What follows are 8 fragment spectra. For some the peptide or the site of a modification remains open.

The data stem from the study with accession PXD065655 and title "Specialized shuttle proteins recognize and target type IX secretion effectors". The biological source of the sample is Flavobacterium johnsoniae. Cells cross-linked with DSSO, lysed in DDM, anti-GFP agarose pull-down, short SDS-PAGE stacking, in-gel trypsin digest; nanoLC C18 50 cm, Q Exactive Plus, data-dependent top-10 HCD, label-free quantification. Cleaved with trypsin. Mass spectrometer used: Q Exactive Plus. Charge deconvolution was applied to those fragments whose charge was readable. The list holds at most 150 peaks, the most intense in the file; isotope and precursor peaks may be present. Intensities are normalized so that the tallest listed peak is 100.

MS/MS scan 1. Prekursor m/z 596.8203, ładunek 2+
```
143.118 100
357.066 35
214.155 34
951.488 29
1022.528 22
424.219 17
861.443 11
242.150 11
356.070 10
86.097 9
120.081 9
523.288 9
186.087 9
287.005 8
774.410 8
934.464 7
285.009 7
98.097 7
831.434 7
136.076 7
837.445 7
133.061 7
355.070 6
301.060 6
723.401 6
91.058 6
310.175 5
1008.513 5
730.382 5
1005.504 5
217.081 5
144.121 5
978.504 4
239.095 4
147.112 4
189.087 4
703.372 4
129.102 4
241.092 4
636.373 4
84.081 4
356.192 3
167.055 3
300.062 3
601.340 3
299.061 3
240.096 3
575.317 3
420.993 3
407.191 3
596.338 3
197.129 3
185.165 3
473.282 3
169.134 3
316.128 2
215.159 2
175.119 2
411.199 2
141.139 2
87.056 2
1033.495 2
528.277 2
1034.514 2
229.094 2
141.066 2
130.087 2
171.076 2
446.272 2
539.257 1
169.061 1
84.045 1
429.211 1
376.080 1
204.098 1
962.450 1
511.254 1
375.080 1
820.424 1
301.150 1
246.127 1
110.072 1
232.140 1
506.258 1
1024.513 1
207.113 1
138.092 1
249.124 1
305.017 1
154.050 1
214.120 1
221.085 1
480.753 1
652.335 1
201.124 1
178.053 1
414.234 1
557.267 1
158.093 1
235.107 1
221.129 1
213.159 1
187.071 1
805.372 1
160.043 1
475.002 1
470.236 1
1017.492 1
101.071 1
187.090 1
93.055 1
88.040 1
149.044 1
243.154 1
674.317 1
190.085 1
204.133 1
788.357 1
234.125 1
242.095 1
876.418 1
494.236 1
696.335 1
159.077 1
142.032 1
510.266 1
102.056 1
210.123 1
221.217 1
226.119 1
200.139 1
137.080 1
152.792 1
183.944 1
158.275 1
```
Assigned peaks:
143.118	a1
214.155	a2
951.488	y8
1022.528	y9
424.219	y3
242.150	b2
86.097	immonium L/I
523.288	y4
186.087	internal AN
934.464	y8-NH3
136.076	immonium Y
837.445	y7
723.401	y6
310.175	y2
1005.504	y9-NH3
144.121	a1 M+1
147.112	y1
129.102	y1-H2O
636.373	y5
84.081	immonium K-NH3
356.192	b3
407.191	y3-NH3
185.165	internal LV-CO
316.128	internal NNS
215.159	a2 M+1
87.056	immonium N
229.094	internal NN
130.087	y1-NH3
539.257	b5-H2O
429.211	internal NNSL
820.424	y7-NH3
506.258	y4-NH3
214.120	internal VN
652.335	b6-H2O
201.124	internal SL
414.234	internal NSLV
557.267	b5
158.093	internal AN-CO
213.159	internal LV
470.236	b4
187.090	internal AN M+1
243.154	b2 M+1
137.080	immonium Y M+1
Possible sequences:
1) [Carbamidomethyl]-IANNSLVNYK 0.90
Explained intensity: 56%; Source protein: Esterase (Fjoh_0827, A5FLR2); Residues: 220-229; Organism: Flavobacterium johnsoniae; Order not fixed by the main ion series: none

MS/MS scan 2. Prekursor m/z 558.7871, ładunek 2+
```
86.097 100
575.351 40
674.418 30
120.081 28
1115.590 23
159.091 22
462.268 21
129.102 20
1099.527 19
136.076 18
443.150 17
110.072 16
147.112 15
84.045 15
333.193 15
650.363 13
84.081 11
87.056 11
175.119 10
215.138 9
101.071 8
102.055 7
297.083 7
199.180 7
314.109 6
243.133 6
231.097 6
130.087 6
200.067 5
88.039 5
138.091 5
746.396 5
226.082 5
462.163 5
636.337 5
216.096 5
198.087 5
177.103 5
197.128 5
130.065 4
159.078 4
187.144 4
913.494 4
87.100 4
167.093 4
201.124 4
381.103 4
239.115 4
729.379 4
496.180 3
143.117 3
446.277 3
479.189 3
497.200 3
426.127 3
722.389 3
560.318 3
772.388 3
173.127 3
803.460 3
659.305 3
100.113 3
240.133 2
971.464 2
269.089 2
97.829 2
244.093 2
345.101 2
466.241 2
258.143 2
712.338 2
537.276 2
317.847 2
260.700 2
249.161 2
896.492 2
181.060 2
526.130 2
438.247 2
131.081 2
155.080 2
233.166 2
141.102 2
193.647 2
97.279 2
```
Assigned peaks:
86.097	immonium L/I
575.351	y5
674.418	y6
462.268	y4
443.150	b4
84.045	immonium E-H2O
87.056	immonium N
175.119	y1
102.055	immonium E
297.083	b3-NH3
314.109	b3
200.067	b2
87.100	immonium L/I M+1
426.127	b4-NH3
803.460	y7
Possible sequences:
1) [Formyl]-GNNEVLSSLR 0.85
Explained intensity: 41%; Source protein: Thiol-disulfide isomerase or thioredoxin (SAMN05444388_104202, A0A1M5MKR5); Residues: 41-50; Organism: Flavobacterium johnsoniae; Order not fixed by the main ion series: G1-N2, S7-L9

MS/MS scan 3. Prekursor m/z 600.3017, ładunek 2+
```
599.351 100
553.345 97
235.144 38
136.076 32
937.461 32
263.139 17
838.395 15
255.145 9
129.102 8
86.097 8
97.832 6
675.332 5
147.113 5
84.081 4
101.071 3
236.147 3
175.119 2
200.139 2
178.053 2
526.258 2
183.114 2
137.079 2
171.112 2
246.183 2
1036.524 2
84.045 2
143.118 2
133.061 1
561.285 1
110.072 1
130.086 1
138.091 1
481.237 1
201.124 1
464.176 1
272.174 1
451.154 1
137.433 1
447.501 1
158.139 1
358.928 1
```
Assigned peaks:
235.144	a2
136.076	immonium Y
937.461	y7
263.139	b2
838.395	y6
129.102	y1-H2O
675.332	y5
147.113	y1
84.081	immonium K-NH3
236.147	a2 M+1
137.079	immonium Y M+1
246.183	y2
1036.524	y8
84.045	immonium E-H2O
561.285	y4
130.086	y1-NH3
464.176	internal YNE[Carbamidomethyl]
Possible sequences:
1) YVVYNE[Carbamidomethyl]EVK 0.35
2) YVVYNEE[Carbamidomethyl]VK 0.35
Too few site-determining ions to place the modification firmly.

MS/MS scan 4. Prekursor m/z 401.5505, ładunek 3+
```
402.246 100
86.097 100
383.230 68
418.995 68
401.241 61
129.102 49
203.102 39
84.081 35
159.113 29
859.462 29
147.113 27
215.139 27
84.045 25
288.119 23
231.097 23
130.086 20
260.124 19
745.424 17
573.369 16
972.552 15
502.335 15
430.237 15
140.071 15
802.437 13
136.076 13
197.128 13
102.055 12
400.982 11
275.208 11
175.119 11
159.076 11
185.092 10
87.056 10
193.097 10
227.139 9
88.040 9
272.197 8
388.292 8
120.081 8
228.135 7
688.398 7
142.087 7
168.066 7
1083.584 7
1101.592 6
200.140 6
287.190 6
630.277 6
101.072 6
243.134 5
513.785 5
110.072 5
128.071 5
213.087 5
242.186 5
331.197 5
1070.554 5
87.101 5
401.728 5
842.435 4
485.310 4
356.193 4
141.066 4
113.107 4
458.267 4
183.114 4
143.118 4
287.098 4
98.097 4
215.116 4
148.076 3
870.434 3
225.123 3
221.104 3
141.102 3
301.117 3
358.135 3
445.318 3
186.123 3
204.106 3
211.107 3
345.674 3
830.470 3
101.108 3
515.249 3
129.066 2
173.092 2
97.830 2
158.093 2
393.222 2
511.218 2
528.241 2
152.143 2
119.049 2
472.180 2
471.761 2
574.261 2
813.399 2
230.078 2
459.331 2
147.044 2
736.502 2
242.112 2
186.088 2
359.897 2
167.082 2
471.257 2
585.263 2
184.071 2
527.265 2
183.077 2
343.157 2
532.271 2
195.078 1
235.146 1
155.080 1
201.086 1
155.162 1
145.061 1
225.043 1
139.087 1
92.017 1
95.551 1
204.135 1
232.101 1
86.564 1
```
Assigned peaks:
86.097	immonium L/I
129.102	y1-H2O
203.102	a2
84.081	immonium K-NH3
859.462	y7
147.113	y1
84.045	immonium E-H2O
231.097	b2
130.086	y1-NH3
745.424	y6
573.369	y5
972.552	y8
502.335	y4
430.237	y7++
102.055	immonium E
275.208	y2
87.056	immonium N
388.292	y3
1083.584	y9-H2O
1101.592	y9
287.190	y5++
630.277	b5
213.087	b2-H2O
87.101	immonium L/I M+1
842.435	y7-NH3
485.310	y4-NH3
358.135	internal ND[Carbamidomethyl]A
204.106	a2 M+1
101.108	immonium K
472.180	internal ND[Carbamidomethyl]AN
232.101	b2 M+1
Possible sequences:
1) TEIND[Carbamidomethyl]ANLKK 0.70

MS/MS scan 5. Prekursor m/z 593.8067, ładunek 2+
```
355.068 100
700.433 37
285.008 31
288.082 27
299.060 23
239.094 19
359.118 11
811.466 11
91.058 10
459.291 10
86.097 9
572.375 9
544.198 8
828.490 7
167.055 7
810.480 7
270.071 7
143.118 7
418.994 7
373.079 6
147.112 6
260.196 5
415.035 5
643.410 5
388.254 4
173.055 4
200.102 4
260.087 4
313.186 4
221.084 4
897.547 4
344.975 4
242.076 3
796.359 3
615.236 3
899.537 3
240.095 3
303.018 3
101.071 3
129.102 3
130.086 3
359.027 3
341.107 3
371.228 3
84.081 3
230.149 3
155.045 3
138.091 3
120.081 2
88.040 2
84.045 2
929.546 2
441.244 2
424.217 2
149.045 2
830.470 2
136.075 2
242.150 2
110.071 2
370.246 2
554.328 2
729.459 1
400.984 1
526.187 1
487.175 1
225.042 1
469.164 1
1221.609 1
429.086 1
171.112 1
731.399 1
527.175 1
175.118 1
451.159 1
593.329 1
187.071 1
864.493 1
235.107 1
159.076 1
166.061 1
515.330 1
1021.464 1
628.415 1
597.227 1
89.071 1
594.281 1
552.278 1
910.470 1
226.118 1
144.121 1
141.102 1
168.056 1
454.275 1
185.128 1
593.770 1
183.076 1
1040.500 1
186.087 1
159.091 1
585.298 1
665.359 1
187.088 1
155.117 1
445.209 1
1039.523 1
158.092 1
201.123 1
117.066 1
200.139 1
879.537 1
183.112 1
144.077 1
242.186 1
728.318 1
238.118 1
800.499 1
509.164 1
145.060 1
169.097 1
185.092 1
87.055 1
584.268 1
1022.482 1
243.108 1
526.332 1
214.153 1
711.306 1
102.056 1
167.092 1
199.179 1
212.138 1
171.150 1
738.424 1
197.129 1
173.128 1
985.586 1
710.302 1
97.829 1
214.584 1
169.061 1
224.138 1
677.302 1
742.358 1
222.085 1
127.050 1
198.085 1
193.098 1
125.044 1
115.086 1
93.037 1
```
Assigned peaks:
700.433	y7
288.082	b3
359.118	b4
811.466	y8-NH3
459.291	y4
86.097	immonium L/I
572.375	y5
544.198	b6
828.490	y8
270.071	b3-H2O
147.112	y1
260.196	y2
643.410	y6
388.254	y3
173.055	b2
260.087	a3
313.186	internal LAQ
615.236	b7
899.537	y9
101.071	immonium Q
129.102	y1-H2O
130.086	y1-NH3
341.107	b4-H2O
371.228	y3-NH3
84.081	immonium K-NH3
155.045	b2-H2O
88.040	a1
84.045	immonium Q-NH3
242.150	internal GAL
370.246	y3-H2O
526.187	b6-H2O
487.175	b5
469.164	b5-H2O
527.175	b6-NH3
597.227	b7-H2O
1040.500	b11
585.298	precursor-NH3++
242.186	y2-H2O
728.318	b8
145.060	a2
1022.482	b11-H2O
710.302	b8-H2O
Possible sequences:
1) [Formyl]-SGDAQGALAQLK 0.50
2) S[Formyl]GDAQGALAQLK 0.35
Too few site-determining ions to place the modification firmly.
Source protein: Tetratricopeptide repeat-containing protein (SAMN05444388_105333, A0A1M5PDG3); Residues: 34-45; Organism: Flavobacterium johnsoniae

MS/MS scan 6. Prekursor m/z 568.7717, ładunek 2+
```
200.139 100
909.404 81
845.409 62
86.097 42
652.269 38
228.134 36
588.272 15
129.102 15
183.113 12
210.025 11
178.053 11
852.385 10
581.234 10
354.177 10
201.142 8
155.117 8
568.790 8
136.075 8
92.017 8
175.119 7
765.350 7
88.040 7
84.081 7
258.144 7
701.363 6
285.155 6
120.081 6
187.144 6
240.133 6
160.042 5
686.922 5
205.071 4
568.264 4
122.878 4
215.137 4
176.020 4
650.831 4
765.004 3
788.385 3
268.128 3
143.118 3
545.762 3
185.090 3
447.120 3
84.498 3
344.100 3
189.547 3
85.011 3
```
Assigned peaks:
200.139	a2
909.404	y8
845.409	y8-CH4SO
86.097	immonium L/I
652.269	y5
228.134	b2
588.272	y5-CH4SO
852.385	y7
581.234	y4
354.177	b4-H2O
201.142	a2 M+1
175.119	y1
765.350	y6
258.144	internal LGS
285.155	b3
240.133	internal LGS-H2O
788.385	y7-CH4SO
268.128	b3-NH3
Possible sequences:
1) NLGSIAD[Carbamidomethyl]M[Oxidation]SR 0.75

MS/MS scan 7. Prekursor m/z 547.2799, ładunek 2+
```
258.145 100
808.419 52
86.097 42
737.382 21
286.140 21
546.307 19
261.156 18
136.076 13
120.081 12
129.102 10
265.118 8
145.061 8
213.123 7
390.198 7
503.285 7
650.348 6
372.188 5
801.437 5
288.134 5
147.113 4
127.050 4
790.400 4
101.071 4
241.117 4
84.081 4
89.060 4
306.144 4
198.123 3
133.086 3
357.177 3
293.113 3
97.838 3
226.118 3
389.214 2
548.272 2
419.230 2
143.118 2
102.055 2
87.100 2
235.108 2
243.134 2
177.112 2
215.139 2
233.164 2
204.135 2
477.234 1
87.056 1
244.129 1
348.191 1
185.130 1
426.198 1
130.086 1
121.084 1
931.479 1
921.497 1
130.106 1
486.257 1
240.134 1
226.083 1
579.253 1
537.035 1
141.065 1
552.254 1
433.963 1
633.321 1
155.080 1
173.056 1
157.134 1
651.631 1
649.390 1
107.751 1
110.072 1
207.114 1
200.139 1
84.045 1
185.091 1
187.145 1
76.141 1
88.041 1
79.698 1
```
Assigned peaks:
258.145	a2
808.419	y7
86.097	immonium L/I
737.382	y6
286.140	b2
261.156	y2
120.081	immonium F
129.102	y1-H2O
145.061	a1
390.198	y3
503.285	y4
650.348	y5
372.188	y3-H2O
288.134	internal ASF-H2O
147.113	y1
84.081	immonium K-NH3
306.144	internal ASF
357.177	b3
419.230	internal LASF
102.055	immonium E
87.100	immonium L/I M+1
235.108	internal SF
243.134	internal LE
215.139	internal LE-CO
477.234	internal SFLE
87.056	immonium N
244.129	y2-NH3
348.191	internal SFL
185.130	internal LA
426.198	b4-H2O
130.086	y1-NH3
121.084	immonium F M+1
921.497	y8
130.106	y1-H2O M+1
486.257	y4-NH3
633.321	y5-NH3
157.134	internal LA-CO
207.114	internal SF-CO
84.045	immonium E-H2O
Possible sequences:
1) D[Carbamidomethyl]LASFLENK 0.65
2) [Carbamidomethyl]-DLASFLENK 0.25
Too few site-determining ions to place the modification firmly.
Source protein: Beta-glucosidase (SAMN05444388_104193, A0A1M5MJ24); Residues: 753-761; Organism: Flavobacterium johnsoniae

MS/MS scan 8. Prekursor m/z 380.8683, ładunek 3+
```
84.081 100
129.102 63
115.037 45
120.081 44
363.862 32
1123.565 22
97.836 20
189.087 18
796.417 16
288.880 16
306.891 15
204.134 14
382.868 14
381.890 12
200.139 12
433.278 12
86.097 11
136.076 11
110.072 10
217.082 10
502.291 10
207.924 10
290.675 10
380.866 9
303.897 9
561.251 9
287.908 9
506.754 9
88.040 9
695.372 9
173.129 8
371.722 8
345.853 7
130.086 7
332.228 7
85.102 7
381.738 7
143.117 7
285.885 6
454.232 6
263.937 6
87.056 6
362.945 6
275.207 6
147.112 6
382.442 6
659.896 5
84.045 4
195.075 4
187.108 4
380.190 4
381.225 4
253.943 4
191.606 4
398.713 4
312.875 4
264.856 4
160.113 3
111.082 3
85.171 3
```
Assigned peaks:
84.081	immonium K-NH3
120.081	immonium F
796.417	y6
204.134	y1
433.278	y3
290.675	y4++
380.866	precursor+++
561.251	b5
506.754	y8++
88.040	immonium D
695.372	y5
332.228	y2
454.232	y7-H2O++
84.045	immonium E-H2O
187.108	y1-NH3
398.713	y6++
Possible sequences:
1) KSETDFTKK[Carbamidomethyl] 0.40
2) KSETDFTK[Carbamidomethyl]K 0.30
Too few site-determining ions to place the modification firmly.